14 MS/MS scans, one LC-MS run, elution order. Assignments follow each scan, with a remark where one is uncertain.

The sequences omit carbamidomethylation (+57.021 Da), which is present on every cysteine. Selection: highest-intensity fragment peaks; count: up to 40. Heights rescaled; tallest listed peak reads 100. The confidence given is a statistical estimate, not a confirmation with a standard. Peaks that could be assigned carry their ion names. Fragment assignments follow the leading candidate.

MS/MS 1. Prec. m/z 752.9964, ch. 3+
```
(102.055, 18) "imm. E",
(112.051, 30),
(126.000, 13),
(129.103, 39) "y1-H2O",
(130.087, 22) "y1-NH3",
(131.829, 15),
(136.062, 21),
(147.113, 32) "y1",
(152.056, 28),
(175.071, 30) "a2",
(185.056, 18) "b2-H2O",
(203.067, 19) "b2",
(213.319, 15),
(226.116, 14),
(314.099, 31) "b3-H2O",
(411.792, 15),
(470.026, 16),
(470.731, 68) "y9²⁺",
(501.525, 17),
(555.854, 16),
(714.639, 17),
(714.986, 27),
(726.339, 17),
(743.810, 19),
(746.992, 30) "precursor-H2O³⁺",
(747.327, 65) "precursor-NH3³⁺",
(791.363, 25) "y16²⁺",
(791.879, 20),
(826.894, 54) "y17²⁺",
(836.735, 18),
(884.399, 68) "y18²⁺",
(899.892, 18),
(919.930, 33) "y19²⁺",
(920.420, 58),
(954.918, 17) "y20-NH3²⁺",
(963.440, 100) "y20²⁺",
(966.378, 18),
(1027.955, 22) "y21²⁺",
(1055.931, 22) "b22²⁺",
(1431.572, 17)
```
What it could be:
1. DSESADAGGAQRGN[Deamidated]SRASSSSMK (fairly high)
Theoretical neutral mass: 2255.9673 Da; Intensity explained: 62%; Backbone bonds with an ion: 8 of 22; Precursor neutral mass: 2255.967 Da; Order taken from the database: D1-S2, G8-N14, S15-M22

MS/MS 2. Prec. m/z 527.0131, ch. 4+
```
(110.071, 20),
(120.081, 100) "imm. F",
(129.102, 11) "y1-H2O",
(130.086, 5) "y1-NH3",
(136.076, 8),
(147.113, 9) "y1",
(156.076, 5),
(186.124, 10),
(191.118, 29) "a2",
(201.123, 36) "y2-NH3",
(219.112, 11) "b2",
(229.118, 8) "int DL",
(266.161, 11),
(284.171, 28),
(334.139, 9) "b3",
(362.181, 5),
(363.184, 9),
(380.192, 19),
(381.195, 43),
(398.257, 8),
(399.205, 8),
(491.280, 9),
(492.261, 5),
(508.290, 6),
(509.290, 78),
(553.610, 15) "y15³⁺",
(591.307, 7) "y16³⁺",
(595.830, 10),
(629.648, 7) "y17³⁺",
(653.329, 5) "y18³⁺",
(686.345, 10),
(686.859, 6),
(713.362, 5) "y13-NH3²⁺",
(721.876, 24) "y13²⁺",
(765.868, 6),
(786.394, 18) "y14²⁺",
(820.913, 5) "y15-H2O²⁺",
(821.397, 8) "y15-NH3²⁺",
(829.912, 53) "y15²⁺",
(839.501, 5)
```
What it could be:
1. FADLSEAANRN[Deamidated]NDALRQAK (very low)
2. FADLSEAAN[Deamidated]RNNDALRQAK (very low)
3. FADLSEAANRNN[Deamidated]DALRQAK (very low)
4. FADLSEAANRNNDALRQ[Deamidated]AK (very low)
Precursor neutral mass: 2104.023 Da

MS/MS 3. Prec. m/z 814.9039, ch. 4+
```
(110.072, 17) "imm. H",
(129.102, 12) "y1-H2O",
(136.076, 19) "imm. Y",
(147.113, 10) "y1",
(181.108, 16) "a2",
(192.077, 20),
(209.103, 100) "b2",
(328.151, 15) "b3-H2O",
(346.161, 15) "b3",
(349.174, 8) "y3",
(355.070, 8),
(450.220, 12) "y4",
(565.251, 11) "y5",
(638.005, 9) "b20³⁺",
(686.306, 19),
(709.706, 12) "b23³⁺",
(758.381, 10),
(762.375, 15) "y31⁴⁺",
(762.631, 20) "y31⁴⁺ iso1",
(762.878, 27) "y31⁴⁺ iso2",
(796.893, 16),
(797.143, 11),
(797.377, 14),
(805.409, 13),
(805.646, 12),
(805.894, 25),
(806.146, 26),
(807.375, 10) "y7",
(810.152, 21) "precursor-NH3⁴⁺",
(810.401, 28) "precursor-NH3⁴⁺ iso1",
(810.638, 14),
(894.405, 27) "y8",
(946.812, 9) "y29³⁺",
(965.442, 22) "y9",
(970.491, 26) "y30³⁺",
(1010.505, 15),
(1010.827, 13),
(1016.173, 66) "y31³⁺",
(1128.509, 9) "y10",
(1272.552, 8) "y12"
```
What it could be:
1. AHHAAGQSVRSGRLGAGALNAGSYASLEDTSDK selected as M+2 (fairly high)
Theoretical neutral mass: 3253.5824 Da; Intensity explained: 72%; Backbone bonds with an ion: 13 of 32; Precursor neutral mass: 3255.586 Da (M+2 peak); Order taken from the database: A1-H2, A5-N20, G22-S23, L27-E28, S31-D32

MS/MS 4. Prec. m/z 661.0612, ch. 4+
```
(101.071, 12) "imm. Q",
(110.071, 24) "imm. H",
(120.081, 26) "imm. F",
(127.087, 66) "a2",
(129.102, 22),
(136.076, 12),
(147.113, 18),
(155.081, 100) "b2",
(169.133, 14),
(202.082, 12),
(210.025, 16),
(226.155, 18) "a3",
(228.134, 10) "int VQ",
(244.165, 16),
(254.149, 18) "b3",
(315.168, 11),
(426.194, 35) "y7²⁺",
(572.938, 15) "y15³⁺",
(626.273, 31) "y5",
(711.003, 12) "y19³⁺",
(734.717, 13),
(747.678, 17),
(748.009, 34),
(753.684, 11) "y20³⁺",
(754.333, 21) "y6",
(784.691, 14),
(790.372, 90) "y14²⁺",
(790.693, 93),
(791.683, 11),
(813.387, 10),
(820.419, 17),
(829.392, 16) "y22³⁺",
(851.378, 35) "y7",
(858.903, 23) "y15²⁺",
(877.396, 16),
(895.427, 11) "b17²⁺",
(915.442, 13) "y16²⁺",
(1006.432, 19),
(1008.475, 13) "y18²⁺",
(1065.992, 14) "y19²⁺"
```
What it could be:
1. GPVQQDGELHGFRAPAEPQGCSFR selected as M+1 (medium)
2. GPVQQ[Deamidated]DGELHGFRAPAEPQGCSFR (very low)
3. GPVQ[Deamidated]QDGELHGFRAPAEPQGCSFR (very low)
Precursor neutral mass: 2640.216 Da (M+1 peak)

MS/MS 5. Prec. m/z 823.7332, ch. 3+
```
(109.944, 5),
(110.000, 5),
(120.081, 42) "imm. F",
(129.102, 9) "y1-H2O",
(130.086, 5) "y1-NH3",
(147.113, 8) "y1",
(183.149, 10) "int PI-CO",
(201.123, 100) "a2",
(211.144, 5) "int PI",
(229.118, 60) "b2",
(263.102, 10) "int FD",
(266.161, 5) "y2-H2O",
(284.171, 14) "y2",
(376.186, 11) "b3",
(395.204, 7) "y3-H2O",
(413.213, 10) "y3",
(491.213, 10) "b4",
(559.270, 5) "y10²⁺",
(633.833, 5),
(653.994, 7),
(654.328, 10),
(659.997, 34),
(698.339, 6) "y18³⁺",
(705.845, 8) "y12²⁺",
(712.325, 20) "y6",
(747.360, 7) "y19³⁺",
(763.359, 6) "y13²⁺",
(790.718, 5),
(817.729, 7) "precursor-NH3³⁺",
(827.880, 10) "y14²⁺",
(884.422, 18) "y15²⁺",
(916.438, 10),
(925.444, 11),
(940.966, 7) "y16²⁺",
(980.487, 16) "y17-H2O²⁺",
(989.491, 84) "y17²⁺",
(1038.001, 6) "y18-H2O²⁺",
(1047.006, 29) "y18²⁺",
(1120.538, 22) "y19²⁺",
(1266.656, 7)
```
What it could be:
1. DLFDPIIEDRHGGYKPSDEHK selected as M+1 (high)
Theoretical neutral mass: 2467.1768 Da; Intensity explained: 85%; Backbone bonds with an ion: 13 of 20; Precursor neutral mass: 2468.178 Da (M+1 peak); Order taken from the database: D1-L2, R10-H11, G12-K15, P16-D18

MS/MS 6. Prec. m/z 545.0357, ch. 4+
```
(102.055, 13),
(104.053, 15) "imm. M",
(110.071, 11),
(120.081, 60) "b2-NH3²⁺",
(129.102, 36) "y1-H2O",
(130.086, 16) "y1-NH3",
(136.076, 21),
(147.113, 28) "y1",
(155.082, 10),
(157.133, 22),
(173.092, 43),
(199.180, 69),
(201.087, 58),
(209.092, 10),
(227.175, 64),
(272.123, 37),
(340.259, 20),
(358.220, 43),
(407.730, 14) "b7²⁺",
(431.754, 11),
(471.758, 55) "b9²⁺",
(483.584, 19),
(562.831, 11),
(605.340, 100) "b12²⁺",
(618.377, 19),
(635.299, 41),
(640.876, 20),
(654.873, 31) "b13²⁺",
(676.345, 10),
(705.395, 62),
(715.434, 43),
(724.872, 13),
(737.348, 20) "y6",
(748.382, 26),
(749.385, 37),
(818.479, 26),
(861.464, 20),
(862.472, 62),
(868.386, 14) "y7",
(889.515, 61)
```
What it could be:
1. RVSRSLDGAPIGVMDQSLM[Oxidation]K selected as M+1 (fairly high)
Theoretical neutral mass: 2175.1140 Da; Intensity explained: 30%; Backbone bonds with an ion: 6 of 19; Precursor neutral mass: 2176.114 Da (M+1 peak); Order taken from the database: R1-D7, G8-A9, P10-G12, D15-M19

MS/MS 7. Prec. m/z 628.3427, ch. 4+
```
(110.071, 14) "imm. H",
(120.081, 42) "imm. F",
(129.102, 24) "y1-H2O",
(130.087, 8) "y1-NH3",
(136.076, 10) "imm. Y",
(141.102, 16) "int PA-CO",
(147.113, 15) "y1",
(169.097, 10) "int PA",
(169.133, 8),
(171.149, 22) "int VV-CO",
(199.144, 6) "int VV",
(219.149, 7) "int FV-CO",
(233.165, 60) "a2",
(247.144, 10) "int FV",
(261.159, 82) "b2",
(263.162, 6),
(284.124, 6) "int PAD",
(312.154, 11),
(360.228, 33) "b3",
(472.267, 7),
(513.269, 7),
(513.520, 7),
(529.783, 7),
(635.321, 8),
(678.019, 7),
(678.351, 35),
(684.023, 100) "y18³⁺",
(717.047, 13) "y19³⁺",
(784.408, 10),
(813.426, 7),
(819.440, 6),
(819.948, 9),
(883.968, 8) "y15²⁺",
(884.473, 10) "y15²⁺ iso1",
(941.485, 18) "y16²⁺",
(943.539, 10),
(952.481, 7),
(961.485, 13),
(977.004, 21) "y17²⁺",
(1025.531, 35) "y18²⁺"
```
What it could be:
1. LFVVPADEAQARIPYARVNHNK selected as M+2 (fairly high)
Theoretical neutral mass: 2507.3397 Da; Intensity explained: 78%; Backbone bonds with an ion: 7 of 21; Precursor neutral mass: 2509.342 Da (M+2 peak); Order taken from the database: L1-F2, E8-N21

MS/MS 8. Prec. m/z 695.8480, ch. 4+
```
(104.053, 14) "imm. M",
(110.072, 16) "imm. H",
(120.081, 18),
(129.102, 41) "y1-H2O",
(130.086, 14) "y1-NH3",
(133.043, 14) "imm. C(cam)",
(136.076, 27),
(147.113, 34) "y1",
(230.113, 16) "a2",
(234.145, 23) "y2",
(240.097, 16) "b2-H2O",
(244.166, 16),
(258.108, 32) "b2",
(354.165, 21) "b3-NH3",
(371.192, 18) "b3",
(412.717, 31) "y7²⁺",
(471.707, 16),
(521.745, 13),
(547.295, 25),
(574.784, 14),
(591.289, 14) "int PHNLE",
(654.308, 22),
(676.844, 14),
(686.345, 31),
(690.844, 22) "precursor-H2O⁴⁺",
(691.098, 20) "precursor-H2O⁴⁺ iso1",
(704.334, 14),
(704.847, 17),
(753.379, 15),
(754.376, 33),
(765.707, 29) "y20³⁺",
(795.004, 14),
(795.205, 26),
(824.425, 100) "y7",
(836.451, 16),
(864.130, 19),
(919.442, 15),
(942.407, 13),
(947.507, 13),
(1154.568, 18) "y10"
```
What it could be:
1. QEILPEERMN[Deamidated]GQVVCAVPHNLESK selected as M+2 (low)
2. QEILPEERMNGQVVCAVPHNLESK selected as M+3 (low)
Precursor neutral mass: 2779.363 Da (M+2 peak)

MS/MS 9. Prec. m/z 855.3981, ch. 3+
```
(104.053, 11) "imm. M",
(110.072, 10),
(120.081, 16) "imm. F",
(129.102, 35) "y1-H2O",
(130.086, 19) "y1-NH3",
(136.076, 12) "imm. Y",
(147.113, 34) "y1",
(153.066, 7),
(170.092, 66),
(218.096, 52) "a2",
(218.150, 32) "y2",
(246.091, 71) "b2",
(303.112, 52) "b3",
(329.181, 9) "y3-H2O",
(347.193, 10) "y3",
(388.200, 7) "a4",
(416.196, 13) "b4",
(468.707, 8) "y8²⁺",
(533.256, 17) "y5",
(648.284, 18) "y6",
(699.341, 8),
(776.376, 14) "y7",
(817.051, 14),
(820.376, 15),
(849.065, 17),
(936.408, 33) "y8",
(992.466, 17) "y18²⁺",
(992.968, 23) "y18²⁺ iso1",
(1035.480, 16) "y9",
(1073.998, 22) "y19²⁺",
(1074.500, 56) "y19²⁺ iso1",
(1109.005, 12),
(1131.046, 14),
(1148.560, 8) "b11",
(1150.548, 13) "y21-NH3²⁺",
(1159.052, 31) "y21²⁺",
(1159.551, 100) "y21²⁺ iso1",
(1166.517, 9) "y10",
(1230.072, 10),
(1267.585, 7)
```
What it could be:
1. NMGLYGERVGAFTMVCKDADEAK selected as M+2 (high)
Theoretical neutral mass: 2561.1713 Da; Intensity explained: 81%; Backbone bonds with an ion: 14 of 22; Precursor neutral mass: 2563.172 Da (M+2 peak); Order taken from the database: N1-M2, G6-A11, F12-T13, A19-D20

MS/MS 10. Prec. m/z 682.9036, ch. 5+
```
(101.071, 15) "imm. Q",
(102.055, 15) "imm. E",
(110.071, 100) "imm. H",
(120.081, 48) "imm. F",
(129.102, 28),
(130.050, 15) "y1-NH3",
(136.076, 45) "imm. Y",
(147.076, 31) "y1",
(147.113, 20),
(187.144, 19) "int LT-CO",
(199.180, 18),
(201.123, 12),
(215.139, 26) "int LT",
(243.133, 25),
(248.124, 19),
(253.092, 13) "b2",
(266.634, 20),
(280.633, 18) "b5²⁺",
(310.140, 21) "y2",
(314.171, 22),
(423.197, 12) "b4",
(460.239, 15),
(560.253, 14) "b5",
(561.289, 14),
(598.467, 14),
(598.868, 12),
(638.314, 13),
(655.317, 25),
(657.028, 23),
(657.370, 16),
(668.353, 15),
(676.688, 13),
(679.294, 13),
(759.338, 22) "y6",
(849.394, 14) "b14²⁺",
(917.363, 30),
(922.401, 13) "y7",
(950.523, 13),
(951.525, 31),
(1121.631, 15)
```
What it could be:
1. HDLGHFMLRCLTTDEYDGHSTYPSHQYQ selected as M+2 (fairly high)
Theoretical neutral mass: 3407.4724 Da; Intensity explained: 51%; Backbone bonds with an ion: 8 of 27; Precursor neutral mass: 3409.482 Da (M+2 peak); Order taken from the database: H1-D2, L3-G4, F6-D14, E15-T21, P23-Q26

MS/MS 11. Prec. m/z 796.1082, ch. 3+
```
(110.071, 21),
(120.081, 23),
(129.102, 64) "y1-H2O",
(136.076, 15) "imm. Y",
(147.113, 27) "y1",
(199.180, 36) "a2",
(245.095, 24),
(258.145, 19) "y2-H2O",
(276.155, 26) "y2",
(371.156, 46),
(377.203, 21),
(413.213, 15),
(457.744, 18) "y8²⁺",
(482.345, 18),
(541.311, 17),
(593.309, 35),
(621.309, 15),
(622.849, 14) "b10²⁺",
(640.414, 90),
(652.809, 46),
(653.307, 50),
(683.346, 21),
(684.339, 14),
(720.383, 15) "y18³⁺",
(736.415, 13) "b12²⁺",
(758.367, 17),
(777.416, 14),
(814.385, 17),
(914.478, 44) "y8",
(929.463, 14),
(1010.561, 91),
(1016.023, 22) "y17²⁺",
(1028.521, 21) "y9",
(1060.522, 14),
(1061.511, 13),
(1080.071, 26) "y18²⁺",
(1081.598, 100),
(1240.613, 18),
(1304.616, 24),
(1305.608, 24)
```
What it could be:
1. ILKEQERLAYINPDLALEEK selected as M+1 (fairly high)
Theoretical neutral mass: 2384.2951 Da; Intensity explained: 31%; Backbone bonds with an ion: 7 of 19; Precursor neutral mass: 2385.303 Da (M+1 peak); Order taken from the database: E4-Y10, P13-E18

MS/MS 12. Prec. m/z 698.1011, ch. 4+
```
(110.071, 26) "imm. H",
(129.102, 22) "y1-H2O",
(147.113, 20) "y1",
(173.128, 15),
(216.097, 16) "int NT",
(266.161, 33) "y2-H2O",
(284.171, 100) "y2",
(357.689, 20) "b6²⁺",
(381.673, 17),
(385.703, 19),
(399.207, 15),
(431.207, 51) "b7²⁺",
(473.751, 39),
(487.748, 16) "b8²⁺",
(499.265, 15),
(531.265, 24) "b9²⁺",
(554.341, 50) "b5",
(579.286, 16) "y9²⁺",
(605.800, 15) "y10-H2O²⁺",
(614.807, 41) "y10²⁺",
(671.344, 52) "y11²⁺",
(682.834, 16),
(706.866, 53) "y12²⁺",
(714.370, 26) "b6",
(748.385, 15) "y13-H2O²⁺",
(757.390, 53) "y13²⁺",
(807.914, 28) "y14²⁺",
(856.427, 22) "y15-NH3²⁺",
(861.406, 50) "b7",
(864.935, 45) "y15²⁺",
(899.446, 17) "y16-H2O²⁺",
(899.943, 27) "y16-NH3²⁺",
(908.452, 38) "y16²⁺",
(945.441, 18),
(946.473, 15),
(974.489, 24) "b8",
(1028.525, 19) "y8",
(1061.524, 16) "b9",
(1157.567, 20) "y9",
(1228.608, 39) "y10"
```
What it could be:
1. VQRAVCM[Oxidation]LSNTTAIAEAW[Dioxidation]ARLDHK (medium)
Precursor neutral mass: 2788.375 Da

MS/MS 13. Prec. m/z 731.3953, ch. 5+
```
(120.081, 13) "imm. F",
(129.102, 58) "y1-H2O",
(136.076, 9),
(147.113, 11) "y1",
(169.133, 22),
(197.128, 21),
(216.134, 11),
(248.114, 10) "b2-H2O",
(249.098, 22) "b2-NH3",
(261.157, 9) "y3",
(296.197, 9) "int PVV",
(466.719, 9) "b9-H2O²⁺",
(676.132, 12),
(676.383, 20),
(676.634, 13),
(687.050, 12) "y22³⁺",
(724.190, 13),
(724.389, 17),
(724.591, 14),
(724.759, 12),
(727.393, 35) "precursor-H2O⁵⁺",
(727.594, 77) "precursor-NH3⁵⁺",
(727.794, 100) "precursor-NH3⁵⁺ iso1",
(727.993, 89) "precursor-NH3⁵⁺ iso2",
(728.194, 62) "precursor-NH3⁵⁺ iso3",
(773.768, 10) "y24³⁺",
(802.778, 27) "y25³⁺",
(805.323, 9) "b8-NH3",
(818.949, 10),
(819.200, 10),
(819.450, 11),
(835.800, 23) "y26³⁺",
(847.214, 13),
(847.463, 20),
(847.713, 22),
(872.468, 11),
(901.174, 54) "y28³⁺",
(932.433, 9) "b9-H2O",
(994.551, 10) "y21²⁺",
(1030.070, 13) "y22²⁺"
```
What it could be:
1. QHNSGPNSKPVVSFIAGLTAPPGRRMGHAGAIIAGGK selected as M+2 (low)
Precursor neutral mass: 3651.940 Da (M+2 peak)

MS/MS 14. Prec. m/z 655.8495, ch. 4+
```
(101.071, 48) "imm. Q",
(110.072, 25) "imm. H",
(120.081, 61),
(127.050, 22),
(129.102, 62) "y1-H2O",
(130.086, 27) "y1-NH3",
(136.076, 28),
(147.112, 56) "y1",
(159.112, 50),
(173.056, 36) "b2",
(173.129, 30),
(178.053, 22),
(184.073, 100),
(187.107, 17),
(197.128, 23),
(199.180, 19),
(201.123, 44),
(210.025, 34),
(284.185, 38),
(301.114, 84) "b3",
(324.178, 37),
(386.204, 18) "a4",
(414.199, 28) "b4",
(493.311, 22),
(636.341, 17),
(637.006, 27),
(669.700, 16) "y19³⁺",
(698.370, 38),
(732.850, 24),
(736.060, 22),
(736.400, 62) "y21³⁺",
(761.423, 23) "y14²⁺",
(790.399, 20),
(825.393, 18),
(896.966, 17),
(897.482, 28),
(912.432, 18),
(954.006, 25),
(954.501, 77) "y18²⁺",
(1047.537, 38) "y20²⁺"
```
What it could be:
1. GDQILSVN[Deamidated]GVDLRNASHEQAAIALK (low)
2. GDQILSVNGVDLRN[Deamidated]ASHEQAAIALK (very low)
Precursor neutral mass: 2619.369 Da

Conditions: Sample from Homo sapiens. Recorded for this sample: material: brain; extract: sarkosyl-insoluble fraction; clinical group: Parkinson's disease; method: label-free LC-MS/MS, Q Exactive Plus. Proteolytic enzyme: trypsin. These are HCD spectra.